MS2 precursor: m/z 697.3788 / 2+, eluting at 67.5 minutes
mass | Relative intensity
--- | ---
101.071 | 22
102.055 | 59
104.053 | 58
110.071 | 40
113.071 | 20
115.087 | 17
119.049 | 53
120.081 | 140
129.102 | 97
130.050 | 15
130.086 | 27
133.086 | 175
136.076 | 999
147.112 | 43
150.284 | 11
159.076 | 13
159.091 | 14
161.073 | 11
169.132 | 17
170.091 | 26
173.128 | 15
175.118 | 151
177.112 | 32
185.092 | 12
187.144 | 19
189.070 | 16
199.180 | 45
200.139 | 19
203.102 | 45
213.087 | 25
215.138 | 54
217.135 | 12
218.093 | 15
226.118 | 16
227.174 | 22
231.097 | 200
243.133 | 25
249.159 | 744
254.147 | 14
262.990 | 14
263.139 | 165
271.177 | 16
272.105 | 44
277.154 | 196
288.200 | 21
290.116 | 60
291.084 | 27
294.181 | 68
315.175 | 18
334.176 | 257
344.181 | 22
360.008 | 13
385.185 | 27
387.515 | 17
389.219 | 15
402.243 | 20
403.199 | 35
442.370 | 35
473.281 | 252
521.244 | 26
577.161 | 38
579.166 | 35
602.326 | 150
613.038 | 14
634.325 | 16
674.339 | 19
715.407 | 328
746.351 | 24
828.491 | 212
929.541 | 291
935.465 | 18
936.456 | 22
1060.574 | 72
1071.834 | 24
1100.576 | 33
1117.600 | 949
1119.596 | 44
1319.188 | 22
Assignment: YIGMTLLEANLR [near certain, 99%]
Calculated monoisotopic mass: 1392.7435 Da
Intensity explained: 73%
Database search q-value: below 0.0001
From protein: RCK C-terminal domain-containing protein (HMPREF9195_01505, A0AA87NL42)
Protein positions: 157-168
Precursor neutral mass: 1392.743 Da
Order not shown by the fragments: Y1-I2
Peak identities: y1 +R = 175.118 | y2 +L = 288.200 | y3 +N = 402.243 | y4 +A = 473.281 | y5 +E = 602.326 | y6 +L = 715.407 | y7 +L = 828.491 | y8 +T = 929.541 | y9 +M = 1060.574 | y10 +G = 1117.600 | b2 +YI = 277.154 | b3 +G = 334.176 | y2-NH3 = 271.177 | y10-NH3 = 1100.576 | a2 = 249.159 | internal-GM-CO = 161.073 | internal-TL-CO = 187.144 | internal-GM = 189.070 | internal-LL-CO = 199.180 | internal-TL = 215.138 | internal-LL = 227.174 | internal-LE = 243.133 | internal-GMT-H2O = 272.105 | internal-GMT = 290.116 | internal-IGMT = 403.199 | imm. E = 102.055 | imm. M = 104.053 | imm. Y = 136.076

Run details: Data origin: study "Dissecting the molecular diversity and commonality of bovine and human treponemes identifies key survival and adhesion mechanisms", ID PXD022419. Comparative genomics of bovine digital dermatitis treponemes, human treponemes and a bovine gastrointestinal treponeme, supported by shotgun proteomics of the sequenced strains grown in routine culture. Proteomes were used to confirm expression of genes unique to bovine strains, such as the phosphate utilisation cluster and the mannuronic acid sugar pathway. Sample details: material: cell pellet. The protein sample was treated with trypsin for digestion. Spectrometer: Q Exactive.